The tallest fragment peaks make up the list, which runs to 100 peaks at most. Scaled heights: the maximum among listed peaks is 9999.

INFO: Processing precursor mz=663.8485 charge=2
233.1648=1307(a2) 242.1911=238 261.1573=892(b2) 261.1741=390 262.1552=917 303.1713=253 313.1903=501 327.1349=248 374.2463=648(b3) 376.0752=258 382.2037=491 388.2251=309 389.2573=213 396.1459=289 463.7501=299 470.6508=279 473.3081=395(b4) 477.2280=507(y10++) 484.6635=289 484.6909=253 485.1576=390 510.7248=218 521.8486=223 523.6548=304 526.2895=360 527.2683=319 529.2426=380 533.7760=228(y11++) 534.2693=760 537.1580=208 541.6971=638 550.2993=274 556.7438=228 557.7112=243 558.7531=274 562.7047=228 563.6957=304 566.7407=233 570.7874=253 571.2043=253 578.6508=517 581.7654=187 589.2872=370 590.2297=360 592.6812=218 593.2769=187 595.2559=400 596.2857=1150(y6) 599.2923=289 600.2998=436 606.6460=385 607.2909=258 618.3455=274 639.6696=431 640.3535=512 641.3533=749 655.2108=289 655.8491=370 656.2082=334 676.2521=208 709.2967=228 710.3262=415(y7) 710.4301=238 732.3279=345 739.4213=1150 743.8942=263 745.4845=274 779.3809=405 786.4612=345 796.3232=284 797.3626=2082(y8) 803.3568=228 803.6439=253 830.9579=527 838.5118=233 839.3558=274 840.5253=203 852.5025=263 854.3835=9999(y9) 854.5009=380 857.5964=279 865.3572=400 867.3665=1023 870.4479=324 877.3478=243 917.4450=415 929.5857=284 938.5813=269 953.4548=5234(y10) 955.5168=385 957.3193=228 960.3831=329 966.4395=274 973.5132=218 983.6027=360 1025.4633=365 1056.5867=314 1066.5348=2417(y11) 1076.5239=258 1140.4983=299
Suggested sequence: LFIVGSNSSSSTK 0.99
Calculated mass: 1325.6827 Da
Precursor mass error: -0.2 ppm
Protein: Glutamate--cysteine ligase regulatory subunit (GCLM, A0A8D0PAP8)
Location: 95-107
Organism: Sus scrofa
Measured neutral mass: 1325.682 Da
Residues whose order the peaks leave open: L1-F2, S8-K13

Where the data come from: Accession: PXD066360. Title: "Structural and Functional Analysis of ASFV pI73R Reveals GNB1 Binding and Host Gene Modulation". Derived from Sus scrofa domesticus. Experimental condition: strain: WSL (wild boar lung cell line); material: cells; genotype: overexpression of ASFV pI73R-GFP. Digestion was done with trypsin. Acquired on timsTOF Pro.